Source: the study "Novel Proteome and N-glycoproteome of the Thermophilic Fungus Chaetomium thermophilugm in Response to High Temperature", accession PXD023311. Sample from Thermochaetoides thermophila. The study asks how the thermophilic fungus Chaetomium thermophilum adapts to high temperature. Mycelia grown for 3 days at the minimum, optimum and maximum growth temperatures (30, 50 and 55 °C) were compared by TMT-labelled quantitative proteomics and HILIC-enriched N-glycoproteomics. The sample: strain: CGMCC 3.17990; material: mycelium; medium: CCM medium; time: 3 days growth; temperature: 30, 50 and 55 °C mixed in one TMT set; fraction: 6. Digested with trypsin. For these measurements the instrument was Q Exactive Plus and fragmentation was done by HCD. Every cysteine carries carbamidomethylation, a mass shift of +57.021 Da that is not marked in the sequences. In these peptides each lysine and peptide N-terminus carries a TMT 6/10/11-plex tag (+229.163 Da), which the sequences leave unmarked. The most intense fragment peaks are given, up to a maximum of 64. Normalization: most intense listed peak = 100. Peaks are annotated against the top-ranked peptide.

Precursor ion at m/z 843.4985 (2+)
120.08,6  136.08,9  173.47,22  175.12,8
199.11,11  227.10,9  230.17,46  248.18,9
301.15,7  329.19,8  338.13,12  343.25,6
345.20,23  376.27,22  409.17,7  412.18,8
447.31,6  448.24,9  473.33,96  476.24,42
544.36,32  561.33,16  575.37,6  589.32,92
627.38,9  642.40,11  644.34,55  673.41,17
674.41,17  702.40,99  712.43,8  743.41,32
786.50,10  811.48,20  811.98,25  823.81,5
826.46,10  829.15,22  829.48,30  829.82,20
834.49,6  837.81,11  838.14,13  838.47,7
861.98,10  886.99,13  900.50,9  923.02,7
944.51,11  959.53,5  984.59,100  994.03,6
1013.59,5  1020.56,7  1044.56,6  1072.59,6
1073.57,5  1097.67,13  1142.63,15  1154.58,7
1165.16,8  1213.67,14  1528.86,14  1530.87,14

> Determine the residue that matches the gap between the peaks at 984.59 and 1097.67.
That is a gap of 113.08, so it matches leucine or isoleucine (L/I) (residue mass 113.08).

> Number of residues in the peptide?
11 amino acid residues.

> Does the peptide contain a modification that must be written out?
Nope.

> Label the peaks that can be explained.
ion	m/z
y1 +K	376.27
y2 +P	473.33
y3 +A	544.36
y4 +E	673.41
y5 +L	786.50
y7 +PT	984.59
y8 +L	1097.67
b1 +D	345.20
b2 +M	476.24
b3 +L	589.32
b4 +L	702.40
b6 +PT	900.50
b7 +L	1013.59
b8 +E	1142.63
b9 +A	1213.67
a2	448.24
a3	561.33
a4	674.41
precursor-H2O 2+	834.49
PT internal	199.11
intact tag	230.17

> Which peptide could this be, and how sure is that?
1. DMLLPTLEAPK | 0.99